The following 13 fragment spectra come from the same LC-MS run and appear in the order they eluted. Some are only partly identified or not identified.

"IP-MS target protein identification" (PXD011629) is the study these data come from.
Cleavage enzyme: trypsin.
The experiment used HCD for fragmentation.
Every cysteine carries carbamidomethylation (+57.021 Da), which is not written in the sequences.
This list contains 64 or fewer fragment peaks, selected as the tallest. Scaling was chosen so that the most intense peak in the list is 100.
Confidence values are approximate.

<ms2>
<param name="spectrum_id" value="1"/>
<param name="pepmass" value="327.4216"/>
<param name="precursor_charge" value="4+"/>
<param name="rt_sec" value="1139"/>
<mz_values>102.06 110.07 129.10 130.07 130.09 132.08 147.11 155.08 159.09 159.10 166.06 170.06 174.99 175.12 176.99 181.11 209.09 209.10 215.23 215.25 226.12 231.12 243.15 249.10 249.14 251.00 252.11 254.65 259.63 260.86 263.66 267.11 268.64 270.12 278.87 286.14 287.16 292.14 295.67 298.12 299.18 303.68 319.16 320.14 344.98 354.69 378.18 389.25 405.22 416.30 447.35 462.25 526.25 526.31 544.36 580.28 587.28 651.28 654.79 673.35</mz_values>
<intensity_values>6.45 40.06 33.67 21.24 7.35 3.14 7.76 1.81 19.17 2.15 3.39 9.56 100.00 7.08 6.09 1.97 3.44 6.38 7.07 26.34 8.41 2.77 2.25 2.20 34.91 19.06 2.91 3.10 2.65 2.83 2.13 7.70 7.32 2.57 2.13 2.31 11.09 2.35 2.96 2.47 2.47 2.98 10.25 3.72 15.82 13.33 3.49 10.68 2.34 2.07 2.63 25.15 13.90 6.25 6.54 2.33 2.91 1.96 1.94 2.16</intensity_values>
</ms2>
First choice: KHEWEAHNKK
P(correct): 0.90
Other contenders: -
Source protein: Spectrin beta chain, non-erythrocytic 1 (SPTBN1, Q01082)
Precursor neutral mass: 1305.657 Da
Stretches of unproven order: K1-E5, N8-K9
Annotated peaks:
  147.11 y1
  389.25 y3
  526.31 y4
  263.66 y4++
  299.18 y5++
  129.10 y1-H2O
  130.09 y1-NH3
  354.69 y6-H2O++
  249.14 b2-NH3
  378.18 b3-NH3
  102.06 immonium E
  110.07 immonium H
  159.09 immonium W

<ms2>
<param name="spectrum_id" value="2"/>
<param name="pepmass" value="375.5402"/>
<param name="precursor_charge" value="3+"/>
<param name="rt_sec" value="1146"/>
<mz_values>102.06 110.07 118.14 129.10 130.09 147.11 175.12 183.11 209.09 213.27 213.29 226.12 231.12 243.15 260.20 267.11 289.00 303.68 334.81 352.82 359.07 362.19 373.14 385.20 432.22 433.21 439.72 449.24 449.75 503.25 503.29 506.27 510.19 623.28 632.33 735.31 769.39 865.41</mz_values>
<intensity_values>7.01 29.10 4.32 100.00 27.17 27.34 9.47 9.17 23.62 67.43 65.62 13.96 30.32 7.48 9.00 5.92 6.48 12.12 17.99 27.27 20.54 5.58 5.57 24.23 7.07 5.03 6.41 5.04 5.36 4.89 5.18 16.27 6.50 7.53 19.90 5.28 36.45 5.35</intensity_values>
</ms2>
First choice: LNKHEENLK
P(correct): 0.99
Other contenders: -
Source protein: Large ribosomal subunit protein uL29 (RPL35, P42766)
Precursor neutral mass: 1123.599 Da
Stretches of unproven order: E6-N7
Annotated peaks:
  147.11 y1
  260.20 y2
  503.29 y4
  632.33 y5
  769.39 y6
  385.20 y6++
  449.24 y7++
  506.27 y8++
  865.41 b7
  433.21 b7++
  129.10 y1-H2O
  130.09 y1-NH3
  373.14 int. EEN
  510.19 int. HEEN
  102.06 immonium E
  110.07 immonium H
  449.75 y7++ iso1

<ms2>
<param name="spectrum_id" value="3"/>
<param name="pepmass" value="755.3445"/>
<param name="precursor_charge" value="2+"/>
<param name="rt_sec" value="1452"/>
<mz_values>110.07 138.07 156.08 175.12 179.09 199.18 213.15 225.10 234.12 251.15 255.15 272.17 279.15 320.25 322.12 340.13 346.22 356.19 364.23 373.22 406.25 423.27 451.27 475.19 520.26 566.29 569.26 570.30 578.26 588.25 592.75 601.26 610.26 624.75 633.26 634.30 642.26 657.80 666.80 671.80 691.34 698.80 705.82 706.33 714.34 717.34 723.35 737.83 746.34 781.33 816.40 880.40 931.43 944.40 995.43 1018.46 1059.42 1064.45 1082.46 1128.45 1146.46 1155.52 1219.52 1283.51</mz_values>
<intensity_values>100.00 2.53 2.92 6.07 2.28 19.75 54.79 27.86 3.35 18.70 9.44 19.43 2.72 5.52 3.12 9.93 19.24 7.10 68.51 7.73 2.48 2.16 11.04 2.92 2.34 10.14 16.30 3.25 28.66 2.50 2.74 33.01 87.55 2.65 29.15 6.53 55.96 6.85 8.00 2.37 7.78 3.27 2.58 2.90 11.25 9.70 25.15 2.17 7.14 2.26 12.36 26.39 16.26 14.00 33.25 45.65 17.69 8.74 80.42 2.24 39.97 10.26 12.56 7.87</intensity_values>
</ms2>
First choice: LLHSDYM(+15.99)NM(+15.99)TPR
P(correct): 0.99
Other contenders: -
Source protein: T-cell-specific surface glycoprotein CD28 (CD28, P10747)
Precursor neutral mass: 1508.674 Da
Stretches of unproven order: none
Annotated peaks:
  175.12 y1
  272.17 y2
  373.22 y3
  520.26 y4
  634.30 y5
  781.33 y6
  944.40 y7
  1059.42 y8
  1146.46 y9
  1283.51 y10
  642.26 y10++
  698.80 y11++
  364.23 b3
  451.27 b4
  566.29 b5
  255.15 y2-NH3
  356.19 y3-NH3
  570.30 y5-CH4SO
  717.34 y6-CH4SO
  880.40 y7-CH4SO
  995.43 y8-CH4SO
  1082.46 y9-CH4SO
  1128.45 y9-H2O
  1219.52 y10-CH4SO
  610.26 y10-CH4SO++
  633.26 y10-H2O++
  666.80 y11-CH4SO++
  346.22 b3-H2O
  199.18 a2
  423.27 a4
  723.35 parent-CH4SO++
  746.34 parent-H2O++
  225.10 int. HS
  251.15 int. LH
  322.12 int. HSD-H2O
  340.13 int. HSD
  110.07 immonium H

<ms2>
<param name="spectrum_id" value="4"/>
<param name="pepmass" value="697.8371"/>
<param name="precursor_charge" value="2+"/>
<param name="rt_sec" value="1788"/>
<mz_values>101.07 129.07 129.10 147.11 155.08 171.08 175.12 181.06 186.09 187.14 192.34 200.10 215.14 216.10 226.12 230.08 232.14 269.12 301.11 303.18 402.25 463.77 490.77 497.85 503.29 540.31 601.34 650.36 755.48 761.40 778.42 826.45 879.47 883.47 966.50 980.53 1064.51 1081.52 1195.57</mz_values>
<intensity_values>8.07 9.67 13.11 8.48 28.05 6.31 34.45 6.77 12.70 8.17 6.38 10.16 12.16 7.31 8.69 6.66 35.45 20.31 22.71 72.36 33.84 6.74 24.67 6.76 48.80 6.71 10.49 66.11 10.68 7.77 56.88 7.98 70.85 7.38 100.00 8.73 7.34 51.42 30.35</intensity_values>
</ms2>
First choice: GAANDSTQFTVAGR
P(correct): 0.99
Other contenders: -
Precursor neutral mass: 1393.660 Da
Stretches of unproven order: G1-A2
Annotated peaks:
  175.12 y1
  232.14 y2
  303.18 y3
  402.25 y4
  503.29 y5
  650.36 y6
  778.42 y7
  879.47 y8
  966.50 y9
  1081.52 y10
  1195.57 y11
  129.07 b2
  200.10 b3
  761.40 y7-NH3
  101.07 a2
  186.09 int. AN
  230.08 int. ND
  301.11 int. AND

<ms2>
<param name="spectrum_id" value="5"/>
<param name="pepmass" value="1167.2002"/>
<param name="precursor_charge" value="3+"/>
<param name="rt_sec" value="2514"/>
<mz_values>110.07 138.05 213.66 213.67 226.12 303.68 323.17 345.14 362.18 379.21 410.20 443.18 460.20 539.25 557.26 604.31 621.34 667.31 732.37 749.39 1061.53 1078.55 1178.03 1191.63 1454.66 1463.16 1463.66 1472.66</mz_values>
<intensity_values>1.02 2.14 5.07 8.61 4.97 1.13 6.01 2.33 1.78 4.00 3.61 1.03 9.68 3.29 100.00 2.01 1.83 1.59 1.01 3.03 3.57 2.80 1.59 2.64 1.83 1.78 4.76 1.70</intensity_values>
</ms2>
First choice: QLHLEGASLELSDDDTESKTSDVNETQPPQSE
P(correct): 0.60
Other contenders: another sequence or form (0.40)
Precursor neutral mass: 3498.579 Da
Annotated peaks:
  460.20 y4
  557.26 y5
  379.21 b3
  621.34 b5
  749.39 b7
  1078.55 b10
  1191.63 b11
  345.14 y3-H2O
  443.18 y4-NH3
  539.25 y5-H2O
  667.31 y6-H2O
  362.18 b3-NH3
  604.31 b5-NH3
  732.37 b7-NH3
  410.20 b8-NH3++
  1061.53 b10-NH3
  1178.03 b22-NH3++
  1463.16 b27-H2O++
  1463.66 b27-NH3++
  226.12 int. QP
  323.17 int. QPP
  110.07 immonium H

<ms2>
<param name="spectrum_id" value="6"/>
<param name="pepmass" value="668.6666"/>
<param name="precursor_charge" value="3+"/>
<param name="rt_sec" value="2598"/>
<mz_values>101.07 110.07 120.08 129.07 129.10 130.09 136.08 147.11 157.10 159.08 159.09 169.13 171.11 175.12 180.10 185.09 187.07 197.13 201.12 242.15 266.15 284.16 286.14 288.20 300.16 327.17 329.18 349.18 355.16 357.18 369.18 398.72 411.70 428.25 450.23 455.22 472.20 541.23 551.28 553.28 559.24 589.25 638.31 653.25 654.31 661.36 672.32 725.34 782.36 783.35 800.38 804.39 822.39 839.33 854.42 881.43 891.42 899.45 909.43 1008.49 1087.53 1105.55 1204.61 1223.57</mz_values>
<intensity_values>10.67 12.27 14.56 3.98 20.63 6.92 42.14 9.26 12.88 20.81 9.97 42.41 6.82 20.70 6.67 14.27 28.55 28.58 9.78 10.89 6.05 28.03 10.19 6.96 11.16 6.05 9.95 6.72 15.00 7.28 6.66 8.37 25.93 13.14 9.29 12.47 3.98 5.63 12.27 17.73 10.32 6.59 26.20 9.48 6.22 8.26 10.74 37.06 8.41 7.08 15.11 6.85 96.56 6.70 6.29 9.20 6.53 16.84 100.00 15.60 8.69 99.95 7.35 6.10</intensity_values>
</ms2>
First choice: DALGDSLQVPVSPSSTTSSR
P(correct): 0.99
Other contenders: -
Source protein: PALM2-AKAP2 fusion protein (PALM2AKAP2, Q9Y2D5)
Precursor neutral mass: 2002.978 Da
Stretches of unproven order: D1-A2
Annotated peaks:
  175.12 y1
  349.18 y3
  450.23 y4
  551.28 y5
  638.31 y6
  725.34 y7
  822.39 y8
  411.70 y8++
  909.43 y9
  455.22 y9++
  1008.49 y10
  1105.55 y11
  553.28 y11++
  1204.61 y12
  187.07 b2
  300.16 b3
  357.18 b4
  472.20 b5
  559.24 b6
  672.32 b7
  800.38 b8
  899.45 b9
  804.39 y8-H2O
  891.42 y9-H2O
  1087.53 y11-H2O
  541.23 b6-H2O
  654.31 b7-H2O
  782.36 b8-H2O
  783.35 b8-NH3
  881.43 b9-H2O
  159.08 a2
  329.18 a4
  157.10 int. SP-CO
  169.13 int. VP-CO
  171.11 int. LG
  185.09 int. SP
  197.13 int. VP
  201.12 int. SL
  242.15 int. LQ
  266.15 int. PVS-H2O
  284.16 int. PVS
  286.14 int. LGD
  428.25 int. SLQV
  101.07 immonium Q

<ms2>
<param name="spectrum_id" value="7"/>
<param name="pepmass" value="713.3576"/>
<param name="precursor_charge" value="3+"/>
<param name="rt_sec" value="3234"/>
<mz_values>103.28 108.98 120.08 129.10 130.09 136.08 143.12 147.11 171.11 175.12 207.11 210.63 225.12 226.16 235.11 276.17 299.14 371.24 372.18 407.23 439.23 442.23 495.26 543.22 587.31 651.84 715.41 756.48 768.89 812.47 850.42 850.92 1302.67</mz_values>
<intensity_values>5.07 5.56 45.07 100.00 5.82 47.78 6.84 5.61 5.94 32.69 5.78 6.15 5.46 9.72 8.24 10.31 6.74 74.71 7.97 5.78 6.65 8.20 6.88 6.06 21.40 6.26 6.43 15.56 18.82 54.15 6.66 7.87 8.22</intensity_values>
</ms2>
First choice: FKYYSFFDLDPKTDPVR
P(correct): 0.99
Other contenders: -
Source protein: Fermitin family homolog 3 (FERMT3, Q86UX7)
Precursor neutral mass: 2137.051 Da
Stretches of unproven order: F1-K2, S5-F6, F7-D10, T13-D14, P15-V16
Annotated peaks:
  175.12 y1
  371.24 y3
  587.31 y5
  715.41 y6
  812.47 y7
  1302.67 y11
  651.84 y11++
  768.89 y13++
  850.42 y14++
  276.17 b2
  439.23 b3
  207.11 int. SF-CO
  226.16 int. PK
  235.11 int. SF
  442.23 int. DPKT
  120.08 immonium F
  136.08 immonium Y
  850.92 y14++ iso1

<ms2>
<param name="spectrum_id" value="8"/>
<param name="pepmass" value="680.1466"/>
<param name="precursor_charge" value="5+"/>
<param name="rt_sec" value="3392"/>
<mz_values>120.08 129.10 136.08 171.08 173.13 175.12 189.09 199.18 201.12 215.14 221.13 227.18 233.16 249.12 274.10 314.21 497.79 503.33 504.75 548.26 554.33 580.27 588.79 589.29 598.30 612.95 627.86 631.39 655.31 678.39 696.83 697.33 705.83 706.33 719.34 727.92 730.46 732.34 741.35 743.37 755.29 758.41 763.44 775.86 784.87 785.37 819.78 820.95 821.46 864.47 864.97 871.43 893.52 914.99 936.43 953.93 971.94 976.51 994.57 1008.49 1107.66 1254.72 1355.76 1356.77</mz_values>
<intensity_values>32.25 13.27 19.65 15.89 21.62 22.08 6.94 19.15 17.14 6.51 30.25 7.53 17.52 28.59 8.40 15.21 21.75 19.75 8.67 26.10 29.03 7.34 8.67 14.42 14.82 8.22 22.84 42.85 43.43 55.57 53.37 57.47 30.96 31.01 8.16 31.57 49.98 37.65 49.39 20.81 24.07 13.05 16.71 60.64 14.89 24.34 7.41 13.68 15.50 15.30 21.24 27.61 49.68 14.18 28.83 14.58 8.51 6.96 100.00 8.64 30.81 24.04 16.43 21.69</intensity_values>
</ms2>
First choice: SRQELEQHSVDTASTSDAVTFITYVQSLKR
P(correct): 0.99
Other contenders: -
Source protein: Cytoplasmic dynein 1 heavy chain 1 (DYNC1H1, Q14204)
Precursor neutral mass: 3395.697 Da
Stretches of unproven order: S1-E6, V10-D11, S27-K29
Annotated peaks:
  175.12 y1
  503.33 y4
  631.39 y5
  730.46 y6
  893.52 y7
  994.57 y8
  497.79 y8++
  1107.66 y9
  554.33 y9++
  1254.72 y10
  627.86 y10++
  1355.76 y11
  678.39 y11++
  727.92 y12++
  763.44 y13++
  820.95 y14++
  864.47 y15++
  914.99 y16++
  743.37 b6
  871.43 b7
  1008.49 b8
  504.75 b8++
  548.26 b9++
  655.31 b11++
  705.83 b12++
  741.35 b13++
  784.87 b14++
  936.43 b17++
  971.94 b18++
  588.79 b10-H2O++
  696.83 b12-H2O++
  732.34 b13-H2O++
  775.86 b14-H2O++
  171.08 int. ST-H2O
  173.13 int. VT-CO
  189.09 int. ST
  201.12 int. VT
  215.14 int. IT
  221.13 int. TF-CO
  249.12 int. TF
  274.10 int. SDA
  120.08 immonium F
  136.08 immonium Y
  697.33 b12-H2O++ iso1
  706.33 b12++ iso1
  785.37 b14++ iso1
  821.46 y14++ iso1
  864.97 y15++ iso1
  1356.77 y11 iso1

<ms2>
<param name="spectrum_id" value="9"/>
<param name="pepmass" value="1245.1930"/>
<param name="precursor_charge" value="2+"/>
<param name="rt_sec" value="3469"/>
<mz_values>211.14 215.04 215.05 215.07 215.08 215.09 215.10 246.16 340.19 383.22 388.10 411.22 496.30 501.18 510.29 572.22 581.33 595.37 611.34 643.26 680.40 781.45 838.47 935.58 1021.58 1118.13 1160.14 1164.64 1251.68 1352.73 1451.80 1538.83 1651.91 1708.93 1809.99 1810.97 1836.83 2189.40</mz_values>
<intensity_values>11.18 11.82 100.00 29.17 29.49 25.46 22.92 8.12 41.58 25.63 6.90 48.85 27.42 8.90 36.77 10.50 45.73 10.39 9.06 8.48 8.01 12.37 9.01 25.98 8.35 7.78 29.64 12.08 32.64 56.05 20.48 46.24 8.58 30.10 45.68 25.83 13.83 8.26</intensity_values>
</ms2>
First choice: AVPLEAVTGLSVTSGGDQLVVLHAR
P(correct): 0.99
Other contenders: -
Source protein: Unconventional myosin-Ig (MYO1G, B0I1T2)
Precursor neutral mass: 2488.371 Da
Stretches of unproven order: A1-V2, P3-E5, G15-D17, Q18-V20, A24-R25
Annotated peaks:
  246.16 y2
  383.22 y3
  496.30 y4
  595.37 y5
  935.58 y8
  1164.64 y11
  1251.68 y12
  1352.73 y13
  1451.80 y14
  1538.83 y15
  1651.91 y16
  1708.93 y17
  1809.99 y18
  1160.14 y23++
  510.29 b5
  581.33 b6
  680.40 b7
  781.45 b8
  838.47 b9
  211.14 int. PL
  340.19 int. PLE
  411.22 int. PLEA
  611.34 int. PLEAVT

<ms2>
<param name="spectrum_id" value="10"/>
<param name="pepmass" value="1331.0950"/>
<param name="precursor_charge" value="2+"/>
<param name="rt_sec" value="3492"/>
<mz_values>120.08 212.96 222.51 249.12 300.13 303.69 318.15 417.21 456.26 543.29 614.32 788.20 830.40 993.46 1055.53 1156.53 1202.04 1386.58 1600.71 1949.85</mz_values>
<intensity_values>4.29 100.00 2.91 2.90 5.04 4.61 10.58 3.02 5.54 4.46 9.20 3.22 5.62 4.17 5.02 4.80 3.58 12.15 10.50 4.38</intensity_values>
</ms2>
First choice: FTSVMFGYQTIDDYYTDASPSPR
P(correct): 0.90
Other contenders: -
Source protein: Phospholipase ABHD3 (ABHD3, Q8WU67)
Precursor neutral mass: 2660.175 Da
Stretches of unproven order: F1-T2, S3-Q9, T10-I11, T16-D17, P20-R23
Annotated peaks:
  456.26 y4
  543.29 y5
  614.32 y6
  830.40 y8
  993.46 y9
  1156.53 y10
  1386.58 y12
  1600.71 y14
  249.12 b2
  318.15 b3-H2O
  417.21 b4-H2O
  120.08 immonium F

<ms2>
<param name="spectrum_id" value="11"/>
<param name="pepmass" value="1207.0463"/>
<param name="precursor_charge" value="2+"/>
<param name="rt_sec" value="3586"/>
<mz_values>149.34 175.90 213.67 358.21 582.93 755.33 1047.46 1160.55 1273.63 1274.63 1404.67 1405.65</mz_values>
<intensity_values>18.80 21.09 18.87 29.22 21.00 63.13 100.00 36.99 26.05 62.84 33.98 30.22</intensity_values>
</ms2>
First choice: YDIDTNTWMLLSEDTAADGGPK
P(correct): 0.60
Other contenders: another sequence or form (0.40)
Precursor neutral mass: 2412.078 Da
Annotated peaks:
  358.21 y4
  1047.46 y11
  1160.55 y12
  1273.63 y13
  1404.67 y14

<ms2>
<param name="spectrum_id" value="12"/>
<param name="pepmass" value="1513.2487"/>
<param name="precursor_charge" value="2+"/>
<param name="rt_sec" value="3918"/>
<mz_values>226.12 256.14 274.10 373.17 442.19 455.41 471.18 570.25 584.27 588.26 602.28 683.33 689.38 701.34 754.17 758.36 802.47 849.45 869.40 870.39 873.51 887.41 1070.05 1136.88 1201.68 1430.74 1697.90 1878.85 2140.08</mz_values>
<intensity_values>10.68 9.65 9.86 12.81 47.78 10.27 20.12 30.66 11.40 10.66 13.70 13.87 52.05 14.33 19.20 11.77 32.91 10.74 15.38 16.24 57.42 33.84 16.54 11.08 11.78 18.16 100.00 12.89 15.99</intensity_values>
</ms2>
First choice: LSQSGEVGEPAGTDPGLDDLDVALSNLEVK
P(correct): 0.90
Other contenders: -
Source protein: Fermitin family homolog 3 (FERMT3, Q86UX7)
Precursor neutral mass: 3024.483 Da
Stretches of unproven order: L1-E6, P10-D14, P15-L17, D18-V22, S25-K30
Annotated peaks:
  689.38 y6
  802.47 y7
  873.51 y8
  1430.74 y13
  1697.90 y16
  849.45 y16++
  1070.05 y21++
  602.28 b6
  701.34 b7
  758.36 b8
  887.41 b9
  584.27 b6-H2O
  683.33 b7-H2O
  869.40 b9-H2O
  870.39 b9-NH3
  226.12 int. PAG
  274.10 int. SGE
  373.17 int. SGEV
  442.19 int. PAGTD

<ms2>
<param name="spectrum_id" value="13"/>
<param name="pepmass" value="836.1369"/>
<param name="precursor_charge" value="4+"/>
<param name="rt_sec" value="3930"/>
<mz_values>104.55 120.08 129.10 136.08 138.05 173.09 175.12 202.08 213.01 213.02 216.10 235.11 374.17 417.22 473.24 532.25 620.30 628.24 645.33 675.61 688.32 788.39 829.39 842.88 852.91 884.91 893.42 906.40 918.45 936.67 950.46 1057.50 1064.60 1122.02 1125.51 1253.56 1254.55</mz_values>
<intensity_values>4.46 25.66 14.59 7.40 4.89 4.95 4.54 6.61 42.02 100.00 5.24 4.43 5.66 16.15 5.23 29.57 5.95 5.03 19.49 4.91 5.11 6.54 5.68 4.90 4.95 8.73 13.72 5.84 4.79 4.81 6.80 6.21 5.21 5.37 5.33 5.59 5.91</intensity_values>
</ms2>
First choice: ATSNVFAM(+15.99)FDQSQIQEFKEAFNM(+15.99)IDQNR
P(correct): 0.90
Other contenders: -
Precursor neutral mass: 3340.518 Da
Stretches of unproven order: A1-T2, S3-N4, A7-Q11, S12-I14, E16-K18, E19-F21, N22-M23, Q26-N27
Annotated peaks:
  175.12 y1
  417.22 y3
  532.25 y4
  645.33 y5
  906.40 y7
  1253.56 y10
  829.39 y13++
  893.42 y14++
  1057.50 y17++
  173.09 b2
  374.17 b4
  473.24 b5
  620.30 b6
  884.91 y14-NH3++
  120.08 immonium F
  1254.55 y10 iso1